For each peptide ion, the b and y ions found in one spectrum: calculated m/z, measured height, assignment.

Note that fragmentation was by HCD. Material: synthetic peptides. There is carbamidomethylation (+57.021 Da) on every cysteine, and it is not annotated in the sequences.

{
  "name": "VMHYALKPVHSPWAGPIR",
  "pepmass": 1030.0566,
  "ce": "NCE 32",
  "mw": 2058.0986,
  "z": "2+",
  "ms2": [[175.119,0.032,"y1"],[368.175,0.274,"b3"],[442.277,0.019,"y4"],[513.314,0.021,"y5"],[531.238,0.120,"b4"],[602.276,0.227,"b5"],[715.360,0.171,"b6"],[796.446,0.112,"y7"],[843.455,0.039,"b7"],[846.473,0.050,"y15 2+"],[883.478,0.068,"y8"],[915.002,0.142,"y16 2+"],[980.522,0.020,"y17 2+"],[1020.537,0.065,"y9"],[1039.576,0.019,"b9"],[1119.606,0.027,"y10"],[1216.659,1.000,"y11"],[1344.754,0.216,"y12"],[1457.838,0.134,"y13"],[1528.875,0.160,"y14"],[1691.938,0.078,"y15"]]
}

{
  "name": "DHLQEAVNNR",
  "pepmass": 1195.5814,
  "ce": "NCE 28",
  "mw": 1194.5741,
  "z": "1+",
  "ms2": [[175.119,0.023,"y1"],[253.093,0.019,"b2"],[289.162,0.024,"y2"],[366.177,0.029,"b3"],[403.205,0.015,"y3"],[494.236,0.038,"b4"],[502.273,0.010,"y4"],[573.310,0.158,"y5"],[623.278,0.061,"b5"],[694.315,0.094,"b6"],[702.353,0.015,"y6"],[793.384,0.089,"b7"],[830.411,0.012,"y7"],[907.427,0.039,"b8"],[943.496,0.016,"y8"],[1021.470,0.061,"b9"],[1080.554,1.000,"y9"]]
}

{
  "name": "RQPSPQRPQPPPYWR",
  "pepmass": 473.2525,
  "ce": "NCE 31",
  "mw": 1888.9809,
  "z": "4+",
  "ms2": [[175.119,0.061,"y1"],[191.614,0.014,"b3 2+"],[235.130,0.095,"b4 2+"],[284.160,0.006,"b7 3+"],[285.167,0.164,"b2"],[311.161,0.017,"y4 2+"],[316.510,0.026,"b8 3+"],[359.197,0.011,"b9 3+"],[359.687,0.063,"y5 2+"],[361.198,0.032,"y2"],[382.220,0.019,"b3"],[391.548,0.007,"b10 3+"],[408.214,0.074,"y6 2+"],[425.736,0.027,"b7 2+"],[469.252,0.064,"b4"],[474.262,0.010,"b8 2+"],[474.586,0.020,"y11 3+"],[535.948,0.005,"y13 3+"],[538.291,1.000,"b9 2+"],[598.820,0.013,"y9 2+"],[621.314,0.407,"y4"],[635.344,0.164,"b11 2+"],[662.849,0.032,"y10 2+"],[694.363,0.008,"b6"],[711.375,0.336,"y11 2+"],[718.367,0.143,"y5"],[754.891,0.011,"y12 2+"],[815.420,0.030,"y6"],[1040.531,0.014,"y8"]]
}

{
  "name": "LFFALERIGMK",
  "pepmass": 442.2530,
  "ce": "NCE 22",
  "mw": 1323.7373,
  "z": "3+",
  "ms2": [[147.113,0.013,"y1"],[261.160,0.110,"b2"],[278.153,0.002,"y2"],[302.684,0.001,"y5 2+"],[335.175,0.004,"y3"],[367.205,0.003,"y6 2+"],[408.228,0.005,"b3"],[423.747,0.031,"y7 2+"],[439.250,0.001,"b7 2+"],[448.259,0.003,"y4"],[459.265,0.096,"y8 2+"],[479.265,0.002,"b4"],[532.800,1.000,"y9 2+"],[604.360,0.006,"y5"],[606.334,0.351,"y10 2+"],[733.403,0.009,"y6"],[846.487,0.019,"y7"],[877.493,0.001,"b7"],[917.524,0.013,"y8"],[1047.599,0.001,"b9"],[1064.592,0.001,"y9"]]
}

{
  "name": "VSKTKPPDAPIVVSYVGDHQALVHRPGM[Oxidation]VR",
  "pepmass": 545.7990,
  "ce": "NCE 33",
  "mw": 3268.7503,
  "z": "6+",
  "ms2": [[175.119,0.096,"y1"],[187.108,0.211,"b2"],[274.187,0.017,"y2"],[308.843,0.012,"b9 3+"],[315.203,0.030,"b3"],[416.250,0.044,"b4"],[427.240,0.013,"y11 3+"],[427.243,0.013,"b8 2+"],[434.732,0.046,"y7 2+"],[462.761,0.212,"b9 2+"],[472.926,0.203,"y12 3+"],[473.945,0.040,"b14 3+"],[484.266,0.066,"y8 2+"],[511.287,0.545,"b10 2+"],[530.276,0.581,"y14 3+"],[540.808,0.068,"y9 2+"],[544.345,0.134,"b5"],[561.322,0.018,"b16 3+"],[563.298,0.949,"y15 3+"],[567.830,1.000,"b11 2+"],[575.297,0.059,"y5"],[576.327,0.205,"y10 2+"],[617.364,0.543,"b12 2+"],[617.653,0.426,"y16 3+"],[640.356,0.206,"y11 2+"],[646.664,0.902,"y17 3+"],[664.358,0.021,"b19 3+"],[666.898,0.047,"b13 2+"],[679.686,0.188,"y18 3+"],[708.886,0.188,"y12 2+"],[710.414,0.051,"b14 2+"],[766.399,0.067,"y13 2+"],[794.910,0.391,"y14 2+"],[844.444,0.165,"y15 2+"],[853.478,0.021,"b8"],[924.515,0.085,"b9"],[925.976,0.019,"y16 2+"],[969.492,0.020,"y17 2+"],[1134.652,0.055,"b11"]]
}

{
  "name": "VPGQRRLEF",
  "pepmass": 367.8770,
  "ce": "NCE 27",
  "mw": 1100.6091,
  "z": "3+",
  "ms2": [[166.086,0.010,"y1"],[197.128,0.002,"b2"],[360.711,0.001,"y5 2+"],[424.741,0.005,"y6 2+"],[453.251,0.135,"y7 2+"],[468.772,0.001,"b8 2+"],[501.778,1.000,"y8 2+"],[564.314,0.001,"y4"]]
}

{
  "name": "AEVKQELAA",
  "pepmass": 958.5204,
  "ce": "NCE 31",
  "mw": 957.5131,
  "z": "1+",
  "ms2": [[201.087,0.620,"b2"],[300.155,0.423,"b3"],[428.250,0.373,"b4"],[556.309,1.000,"b5"],[659.372,0.343,"y6"],[685.352,0.982,"b6"],[758.441,0.325,"y7"],[798.436,0.641,"b7"],[869.473,0.653,"b8"]]
}

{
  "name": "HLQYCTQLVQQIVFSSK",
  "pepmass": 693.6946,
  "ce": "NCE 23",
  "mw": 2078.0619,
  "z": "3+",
  "ms2": [[147.113,0.045,"y1"],[234.145,0.087,"y2"],[321.177,0.221,"y3"],[351.655,0.040,"b5 2+"],[402.179,0.031,"b6 2+"],[466.208,0.312,"b7 2+"],[468.245,0.347,"y4"],[468.761,0.156,"y8 2+"],[518.295,0.117,"y9 2+"],[522.750,0.721,"b8 2+"],[542.272,0.034,"b4"],[567.314,0.380,"y5"],[572.284,0.396,"b9 2+"],[636.314,0.046,"b10 2+"],[680.398,0.226,"y6"],[700.343,0.266,"b11 2+"],[702.303,0.136,"b5"],[756.885,0.266,"b12 2+"],[803.350,0.089,"b6"],[806.419,0.127,"b13 2+"],[808.456,0.449,"y7"],[931.409,0.606,"b7"],[936.515,1.000,"y8"],[1035.583,0.437,"y9"],[1044.493,0.438,"b8"],[1143.562,0.288,"b9"],[1148.667,0.155,"y10"]]
}

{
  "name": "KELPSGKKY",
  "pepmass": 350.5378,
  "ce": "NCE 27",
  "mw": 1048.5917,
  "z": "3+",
  "ms2": [[182.081,0.430,"y1"],[310.176,0.362,"y2"],[340.192,1.000,"y6 2+"],[371.229,0.308,"b3"],[438.271,0.762,"y3"],[461.256,0.151,"y8 2+"],[495.293,0.300,"y4"],[582.325,0.333,"y5"],[679.377,0.490,"y6"]]
}

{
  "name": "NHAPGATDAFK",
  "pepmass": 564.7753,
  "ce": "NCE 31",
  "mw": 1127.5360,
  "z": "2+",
  "ms2": [[147.113,0.080,"y1"],[252.109,0.969,"b2"],[274.632,0.003,"b6 2+"],[294.181,0.064,"y2"],[323.146,0.618,"b3"],[325.156,0.002,"b7 2+"],[365.218,0.098,"y3"],[382.670,0.015,"b8 2+"],[403.706,0.025,"y8 2+"],[418.188,0.006,"b9 2+"],[439.224,0.005,"y9 2+"],[477.220,0.009,"b5"],[480.245,0.041,"y4"],[507.754,0.083,"y10 2+"],[548.258,0.043,"b6"],[581.293,0.038,"y5"],[649.305,0.004,"b7"],[652.330,0.023,"y6"],[709.352,0.068,"y7"],[764.332,0.031,"b8"],[806.404,1.000,"y8"],[835.369,0.039,"b9"],[877.441,0.342,"y9"],[982.438,0.014,"b10"],[1014.500,0.003,"y10"]]
}

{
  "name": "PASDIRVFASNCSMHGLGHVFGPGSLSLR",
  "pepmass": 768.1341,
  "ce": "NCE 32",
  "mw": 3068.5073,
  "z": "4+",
  "ms2": [[169.097,0.340,"b2"],[175.119,0.261,"y1"],[256.129,0.070,"b3"],[365.216,0.450,"y7 2+"],[370.208,0.040,"b7 2+"],[371.156,0.112,"b4"],[375.235,0.056,"y3"],[393.727,0.079,"y8 2+"],[443.743,0.048,"b8 2+"],[467.261,0.060,"y9 2+"],[479.261,0.056,"b9 2+"],[488.319,0.047,"y4"],[522.777,0.032,"b10 2+"],[575.351,0.059,"y5"],[577.596,0.059,"b16 3+"],[579.799,0.065,"b11 2+"],[585.325,0.055,"y11 2+"],[613.836,0.047,"y12 2+"],[632.373,0.189,"y6"],[634.298,0.056,"b18 3+"],[640.341,0.051,"b6"],[679.984,0.630,"b19 3+"],[698.888,0.067,"y14 2+"],[703.330,0.056,"b13 2+"],[713.007,0.134,"b20 3+"],[729.425,0.525,"y7"],[739.410,0.082,"b7"],[767.418,0.204,"y15 2+"],[786.447,1.000,"y8"],[832.938,0.067,"y16 2+"],[865.891,0.085,"b16 2+"],[876.454,0.125,"y17 2+"],[886.478,0.055,"b8"],[922.433,0.187,"b17 2+"],[933.515,0.832,"y9"],[950.943,0.271,"b18 2+"],[967.813,0.173,"y27 3+"],[991.492,0.153,"y28 3+"],[1019.473,0.357,"b19 2+"],[1032.584,0.156,"y10"],[1226.664,0.065,"y12"]]
}

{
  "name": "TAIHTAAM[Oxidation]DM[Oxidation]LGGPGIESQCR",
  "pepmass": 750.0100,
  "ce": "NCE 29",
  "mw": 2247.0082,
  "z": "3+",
  "ms2": [[173.092,0.091,"b2"],[175.119,0.109,"y1"],[335.150,0.102,"y2"],[407.200,0.063,"b8 2+"],[423.235,0.096,"b4"],[463.208,0.079,"y3"],[464.713,0.623,"b9 2+"],[473.724,0.888,"y8 2+"],[502.235,0.177,"y9 2+"],[524.283,0.097,"b5"],[530.746,0.025,"y10 2+"],[538.231,0.438,"b10 2+"],[550.240,0.535,"y4"],[595.320,0.118,"b6"],[623.284,0.036,"b12 2+"],[651.794,0.067,"b13 2+"],[666.357,0.168,"b7"],[679.283,0.980,"y5"],[792.367,0.221,"y6"],[813.392,0.140,"b8"],[849.388,0.409,"y7"],[928.419,0.420,"b9"],[946.441,0.771,"y8"],[1003.463,0.469,"y9"],[1060.484,1.000,"y10"],[1075.455,0.286,"b10"],[1173.568,0.162,"y11"],[1188.539,0.124,"b11"],[1245.560,0.119,"b12"],[1302.582,0.180,"b13"]]
}